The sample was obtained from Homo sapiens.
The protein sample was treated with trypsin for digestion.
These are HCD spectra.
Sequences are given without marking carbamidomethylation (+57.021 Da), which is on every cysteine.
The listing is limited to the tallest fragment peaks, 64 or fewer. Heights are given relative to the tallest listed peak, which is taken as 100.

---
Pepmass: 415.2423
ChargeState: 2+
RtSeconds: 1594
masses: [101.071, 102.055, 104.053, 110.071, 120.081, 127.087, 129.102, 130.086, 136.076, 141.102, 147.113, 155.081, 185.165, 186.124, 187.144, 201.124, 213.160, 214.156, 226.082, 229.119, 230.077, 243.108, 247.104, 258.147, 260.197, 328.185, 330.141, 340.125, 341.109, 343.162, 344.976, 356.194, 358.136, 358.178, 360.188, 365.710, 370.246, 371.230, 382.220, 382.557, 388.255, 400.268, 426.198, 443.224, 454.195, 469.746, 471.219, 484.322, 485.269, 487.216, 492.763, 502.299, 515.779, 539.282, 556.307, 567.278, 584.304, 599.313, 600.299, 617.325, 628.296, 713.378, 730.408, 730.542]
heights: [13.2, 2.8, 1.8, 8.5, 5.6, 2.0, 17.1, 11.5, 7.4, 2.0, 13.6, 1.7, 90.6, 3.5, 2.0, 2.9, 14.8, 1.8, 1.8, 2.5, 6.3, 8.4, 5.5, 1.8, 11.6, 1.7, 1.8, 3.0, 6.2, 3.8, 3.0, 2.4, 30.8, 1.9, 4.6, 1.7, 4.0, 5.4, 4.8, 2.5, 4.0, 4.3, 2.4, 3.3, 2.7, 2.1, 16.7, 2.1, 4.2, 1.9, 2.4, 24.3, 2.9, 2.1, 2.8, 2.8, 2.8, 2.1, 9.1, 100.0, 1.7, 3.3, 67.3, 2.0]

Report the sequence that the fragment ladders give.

Neutral mass 828.470 Da (precursor m/z 415.2423, 2+).

y series, read from the C-terminus, starting from water plus a proton (19.018):
y1 147.113: +128.095 = K
y2 260.197: +113.084 = L/I
y3 388.255: +128.058 = Q
y4 502.299: +114.044 = N
y5 617.325: +115.026 = D
y6 730.408: +113.083 = L/I
From the last y ion to the whole peptide (MH+): 99.07 = V

For the b series, read from the N-terminus and start from a proton (1.007):
b2 213.160: +212.153 = a gap, perhaps L/I + V
b3 328.185: +115.025 = D

The spectrum is assigned to VLDNQIK, calculated mass 828.471 Da. The mass differences alone cannot distinguish L from I.

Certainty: very strong, 99%
Marked peaks:
| m/z | ion |
|---|---|
| 101.071 | Imm-Q |
| 129.102 | y1-H2O |
| 130.086 | y1-NH3 |
| 147.113 | y1 |
| 185.165 | a2 |
| 201.124 | int LD-CO |
| 213.160 | b2 |
| 229.119 | int LD |
| 230.077 | int DN |
| 243.108 | int NQ |
| 260.197 | y2 |
| 328.185 | b3 |
| 343.162 | int LDN |
| 356.194 | int NQI |
| 358.136 | int DNQ |
| 365.710 | y6++ |
| 370.246 | y3-H2O |
| 371.230 | y3-NH3 |
| 388.255 | y3 |
| 471.219 | int LDNQ |
| 485.269 | y4-NH3 |
| 502.299 | y4 |
| 599.313 | y5-H2O |
| 600.299 | y5-NH3 |
| 617.325 | y5 |
| 713.378 | y6-NH3 |
| 730.408 | y6 |